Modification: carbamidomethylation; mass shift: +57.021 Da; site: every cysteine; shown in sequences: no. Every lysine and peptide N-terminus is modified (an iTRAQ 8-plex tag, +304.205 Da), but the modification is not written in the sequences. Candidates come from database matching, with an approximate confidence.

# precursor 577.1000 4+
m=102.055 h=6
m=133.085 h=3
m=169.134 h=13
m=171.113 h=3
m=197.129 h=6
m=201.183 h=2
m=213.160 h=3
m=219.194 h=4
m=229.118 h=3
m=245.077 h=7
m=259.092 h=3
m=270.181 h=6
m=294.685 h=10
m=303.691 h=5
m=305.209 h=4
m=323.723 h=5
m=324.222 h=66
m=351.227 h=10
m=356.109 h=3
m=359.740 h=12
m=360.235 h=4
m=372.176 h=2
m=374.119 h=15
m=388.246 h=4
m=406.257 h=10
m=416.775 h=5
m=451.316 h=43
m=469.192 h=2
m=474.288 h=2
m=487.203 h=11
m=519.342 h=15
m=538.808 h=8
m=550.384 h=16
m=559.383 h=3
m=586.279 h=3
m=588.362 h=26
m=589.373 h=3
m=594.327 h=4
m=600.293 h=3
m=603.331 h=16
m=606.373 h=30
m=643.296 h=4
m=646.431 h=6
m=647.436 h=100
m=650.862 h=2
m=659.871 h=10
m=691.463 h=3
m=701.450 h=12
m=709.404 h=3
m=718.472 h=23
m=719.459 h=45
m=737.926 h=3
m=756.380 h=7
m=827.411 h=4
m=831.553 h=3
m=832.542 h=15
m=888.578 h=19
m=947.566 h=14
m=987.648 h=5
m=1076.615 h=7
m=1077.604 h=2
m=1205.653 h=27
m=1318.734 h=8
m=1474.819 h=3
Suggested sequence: TLSLLDEELVGLAPVK (confidence 0.99)
Modified residues: only the fixed ones
Formula: C91[13C]14H181N23[15N]2O31
Monoisotopic mass: 2304.3766 Da
Mass error: -2.5 ppm
Bonds covered: 15 of 15
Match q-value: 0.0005
Source protein: Rubisco expression protein (cbbX, A0A6B9XT36)
Protein positions: 20-35
Species: Phaeodactylum tricornutum
Observed mass: 2304.371 Da
Order taken from the database: none
Annotated peaks:
m=102.055 h=6 (Imm-E)
m=133.085 h=3 (?)
m=169.134 h=13 (internal PV-CO)
m=171.113 h=3 (internal GL)
m=197.129 h=6 (internal PV)
m=201.183 h=2 (?)
m=213.160 h=3 (internal LV)
m=219.194 h=4 (?)
m=229.118 h=3 (internal LD)
m=245.077 h=7 (internal DE)
m=259.092 h=3 (internal EE)
m=270.181 h=6 (internal LVG)
m=294.685 h=10 (?)
m=303.691 h=5 (?)
m=305.209 h=4 (tag ion)
m=323.723 h=5 (?)
m=324.222 h=66 (y3²⁺)
m=351.227 h=10 (y4-NH3²⁺)
m=356.109 h=3 (internal DEE-H2O)
m=359.740 h=12 (y4²⁺)
m=360.235 h=4 (?)
m=372.176 h=2 (internal EEL)
m=374.119 h=15 (internal DEE)
m=388.246 h=4 (?)
m=406.257 h=10 (b1)
m=416.775 h=5 (?)
m=451.316 h=43 (y1)
m=469.192 h=2 (?)
m=474.288 h=2 (?)
m=487.203 h=11 (internal LDEE)
m=519.342 h=15 (b2)
m=538.808 h=8 (?)
m=550.384 h=16 (y2)
m=559.383 h=3 (?)
m=586.279 h=3 (?)
m=588.362 h=26 (b3-H2O)
m=589.373 h=3 (?)
m=594.327 h=4 (?)
m=600.293 h=3 (?)
m=603.331 h=16 (?)
m=606.373 h=30 (b3)
m=643.296 h=4 (?)
m=646.431 h=6 (?)
m=647.436 h=100 (y3)
m=650.862 h=2 (?)
m=659.871 h=10 (?)
m=691.463 h=3 (a4)
m=701.450 h=12 (b4-H2O)
m=709.404 h=3 (?)
m=718.472 h=23 (y4)
m=719.459 h=45 (b4)
m=737.926 h=3 (?)
m=756.380 h=7 (?)
m=827.411 h=4 (?)
m=831.553 h=3 (y5)
m=832.542 h=15 (b5)
m=888.578 h=19 (y6)
m=947.566 h=14 (b6)
m=987.648 h=5 (y7)
m=1076.615 h=7 (b7)
m=1077.604 h=2 (?)
m=1205.653 h=27 (b8)
m=1318.734 h=8 (b9)
m=1474.819 h=3 (b11)

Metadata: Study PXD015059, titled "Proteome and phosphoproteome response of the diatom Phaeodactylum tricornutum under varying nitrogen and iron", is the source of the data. Source organism: Phaeodactylum tricornutum. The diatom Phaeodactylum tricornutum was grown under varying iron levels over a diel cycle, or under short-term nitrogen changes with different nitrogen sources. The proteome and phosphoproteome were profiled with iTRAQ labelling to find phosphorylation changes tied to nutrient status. Sample details: material: cells. Digestion was done with trypsin. Measured on LTQ Orbitrap Velos.